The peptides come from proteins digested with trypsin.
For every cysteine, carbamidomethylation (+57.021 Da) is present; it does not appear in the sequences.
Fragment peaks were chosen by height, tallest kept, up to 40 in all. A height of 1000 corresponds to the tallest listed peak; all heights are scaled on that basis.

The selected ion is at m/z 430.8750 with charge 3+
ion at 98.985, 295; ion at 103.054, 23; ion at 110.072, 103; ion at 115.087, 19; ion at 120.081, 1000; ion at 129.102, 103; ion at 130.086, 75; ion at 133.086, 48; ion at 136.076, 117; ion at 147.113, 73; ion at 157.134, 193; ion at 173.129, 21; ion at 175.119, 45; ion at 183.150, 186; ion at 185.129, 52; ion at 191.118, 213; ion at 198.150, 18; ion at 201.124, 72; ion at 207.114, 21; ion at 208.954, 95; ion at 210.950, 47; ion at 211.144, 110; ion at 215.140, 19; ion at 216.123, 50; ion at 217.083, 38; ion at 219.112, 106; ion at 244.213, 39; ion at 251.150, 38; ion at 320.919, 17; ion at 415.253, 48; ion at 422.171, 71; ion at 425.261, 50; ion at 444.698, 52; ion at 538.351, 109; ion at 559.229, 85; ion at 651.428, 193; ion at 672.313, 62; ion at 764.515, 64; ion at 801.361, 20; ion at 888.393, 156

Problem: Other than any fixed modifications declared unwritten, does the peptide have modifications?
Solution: No, nothing to report.

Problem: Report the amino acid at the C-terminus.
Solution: Lysine, K.

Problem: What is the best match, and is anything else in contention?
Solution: FAALSELHCDK (0.99)

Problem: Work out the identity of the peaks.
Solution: {"110.072": "immonium H", "120.081": "immonium F", "129.102": "y(1)-H2O", "130.086": "y(1)-NH3", "147.113": "y(1)", "157.134": "internal-AL-CO", "173.129": "internal-LS-CO", "185.129": "internal-AL", "191.118": "a(2)", "201.124": "internal-LS", "217.083": "internal-SE", "219.112": "b(2)", "251.150": "internal-LH", "422.171": "y(3)", "444.698": "y(7)²⁺", "559.229": "y(4)", "672.313": "y(5)", "801.361": "y(6)", "888.393": "y(7)"}

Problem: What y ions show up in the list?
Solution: y1, y3, y4, y5, y6 and y7.